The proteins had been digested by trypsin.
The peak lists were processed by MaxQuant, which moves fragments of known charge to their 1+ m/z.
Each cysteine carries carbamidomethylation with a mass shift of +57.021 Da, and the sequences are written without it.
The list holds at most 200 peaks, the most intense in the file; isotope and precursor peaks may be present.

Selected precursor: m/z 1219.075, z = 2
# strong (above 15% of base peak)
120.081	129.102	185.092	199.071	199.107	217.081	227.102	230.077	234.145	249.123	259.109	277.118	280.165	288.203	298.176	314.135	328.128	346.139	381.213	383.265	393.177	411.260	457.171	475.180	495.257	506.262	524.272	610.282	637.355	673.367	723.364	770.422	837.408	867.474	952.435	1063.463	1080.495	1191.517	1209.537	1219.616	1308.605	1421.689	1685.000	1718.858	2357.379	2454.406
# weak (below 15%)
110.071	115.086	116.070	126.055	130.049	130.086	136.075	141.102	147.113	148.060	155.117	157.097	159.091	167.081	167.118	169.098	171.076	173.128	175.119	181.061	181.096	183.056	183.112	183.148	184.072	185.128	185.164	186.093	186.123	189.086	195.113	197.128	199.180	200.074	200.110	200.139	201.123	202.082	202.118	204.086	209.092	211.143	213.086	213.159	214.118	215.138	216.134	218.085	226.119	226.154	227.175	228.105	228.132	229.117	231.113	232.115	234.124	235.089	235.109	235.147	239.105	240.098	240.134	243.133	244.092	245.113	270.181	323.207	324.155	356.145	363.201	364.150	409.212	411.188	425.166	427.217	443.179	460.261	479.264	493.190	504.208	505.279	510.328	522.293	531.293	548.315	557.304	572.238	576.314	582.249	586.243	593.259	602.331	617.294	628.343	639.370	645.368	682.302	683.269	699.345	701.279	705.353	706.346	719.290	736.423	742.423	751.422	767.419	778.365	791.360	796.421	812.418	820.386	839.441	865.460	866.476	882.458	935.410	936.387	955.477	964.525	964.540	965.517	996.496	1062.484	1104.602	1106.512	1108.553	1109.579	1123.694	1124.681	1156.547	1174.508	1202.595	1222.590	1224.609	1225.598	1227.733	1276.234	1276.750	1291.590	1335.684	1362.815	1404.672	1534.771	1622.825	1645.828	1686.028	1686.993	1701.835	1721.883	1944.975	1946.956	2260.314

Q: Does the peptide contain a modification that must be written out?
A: Yes. Present: deamidation on N17.

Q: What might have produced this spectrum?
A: EFSEPEPSIIVEQDNIN(deam)NFSK [confident]

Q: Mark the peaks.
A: 120.081 -> immonium F, 129.102 -> y1-H2O, 130.086 -> y1-NH3, 147.113 -> y1, 157.097 -> int PS-CO, 167.081 -> int PS-H2O, 173.128 -> int SI-CO, 183.112 -> int SI-H2O, 185.092 -> int PS, 185.164 -> int IV-CO, 186.093 -> int PS isotope, 189.086 -> int SE-CO, 199.071 -> int SE-H2O, 199.107 -> int EP-CO, 199.180 -> int II-CO, 200.074 -> int SE-H2O isotope, 200.110 -> int EP-CO isotope, 200.139 -> int NI-CO, 201.123 -> int SI, 202.082 -> int DN-CO, 209.092 -> int EP-H2O, 213.159 -> int IV, 216.134 -> y2-H2O, 217.081 -> int SE, 218.085 -> int SE isotope, 227.102 -> int EP, 227.175 -> int II, 228.105 -> int EP isotope, 228.132 -> int NI, 229.117 -> int VE, 230.077 -> int DN, 234.145 -> y2, 235.109 -> int FS, 235.147 -> y2 isotope, 244.092 -> int QD, 249.123 -> a2, 259.109 -> b2-H2O, 277.118 -> b2, 280.165 -> int PSI-H2O, 298.176 -> int PSI, 314.135 -> int SEP, 324.155 -> int PEP, 346.139 -> b3-H2O, 356.145 -> int EPE, 363.201 -> y3-H2O, 364.150 -> b3, 381.213 -> y3, 411.188 -> int PEPS, 411.260 -> int PSII, 427.217 -> int EPSI, 443.179 -> int SEPE, 475.180 -> b4-H2O, 493.190 -> b4, 495.257 -> y4, 510.328 -> int PSIIV, 524.272 -> int PEPSI, 572.238 -> b5-H2O, 593.259 -> y5-NH3, 610.282 -> y5, 637.355 -> int PEPSII, 639.370 -> int PSIIVE, 701.279 -> b6-H2O, 705.353 -> y6-H2O, 706.346 -> y6-NH3, 719.290 -> b6, 723.364 -> y6, 820.386 -> y7-NH3, 837.408 -> y7, 935.410 -> y8-NH3, 952.435 -> y8, 1062.484 -> y9-H2O, 1063.463 -> y9-NH3, 1080.495 -> y9, 1191.517 -> y10-H2O, 1209.537 -> y10, 1291.590 -> y11-NH3, 1308.605 -> y11, 1404.672 -> y12-NH3, 1421.689 -> y12, 1534.771 -> y13, 1701.835 -> y15-NH3, 1718.858 -> y15

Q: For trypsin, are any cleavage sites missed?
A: No.

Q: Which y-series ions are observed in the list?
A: y1, y2, y3, y4, y5, y6, y7, y8, y9, y10, y11, y12, y13 and y15.

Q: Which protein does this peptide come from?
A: SFRICE_004594 (LOC118273048, A0A2H1WNV0, Spodoptera frugiperda), residues 90 to 110.